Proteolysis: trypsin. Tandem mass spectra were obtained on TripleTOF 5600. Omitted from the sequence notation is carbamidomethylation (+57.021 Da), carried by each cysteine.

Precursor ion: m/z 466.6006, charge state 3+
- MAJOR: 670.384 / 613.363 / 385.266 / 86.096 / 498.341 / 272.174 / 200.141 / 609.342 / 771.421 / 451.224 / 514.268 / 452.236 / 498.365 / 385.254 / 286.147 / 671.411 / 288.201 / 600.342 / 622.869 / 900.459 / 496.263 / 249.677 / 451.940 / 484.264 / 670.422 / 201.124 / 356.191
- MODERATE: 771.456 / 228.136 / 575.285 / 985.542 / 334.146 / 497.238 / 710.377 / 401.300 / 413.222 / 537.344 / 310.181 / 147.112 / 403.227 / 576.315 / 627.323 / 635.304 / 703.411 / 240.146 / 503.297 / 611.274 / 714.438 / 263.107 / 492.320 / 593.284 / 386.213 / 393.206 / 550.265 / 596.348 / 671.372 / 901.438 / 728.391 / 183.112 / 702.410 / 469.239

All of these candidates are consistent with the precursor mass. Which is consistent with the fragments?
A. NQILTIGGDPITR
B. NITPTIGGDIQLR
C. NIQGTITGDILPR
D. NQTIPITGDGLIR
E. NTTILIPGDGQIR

C - NIQGTITGDILPR. Count the b and y ions that match: 1 for A, 2 for B, 13 for C, 1 for D and 1 for E.

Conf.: 0.90
Explained peaks:
m/z 272.174: y2
m/z 385.254: y3
m/z 498.341: y4
m/z 249.677: y4 2+
m/z 613.363: y5
m/z 670.384: y6
m/z 771.421: y7
m/z 228.136: b2
m/z 356.191: b3
m/z 413.222: b4
m/z 514.268: b5
m/z 728.391: b7
m/z 900.459: b9
m/z 596.348: y5-NH3
m/z 497.238: b5-NH3
m/z 609.342: b6-H2O
m/z 710.377: b7-H2O
m/z 200.141: a2
m/z 86.096: Imm-L/I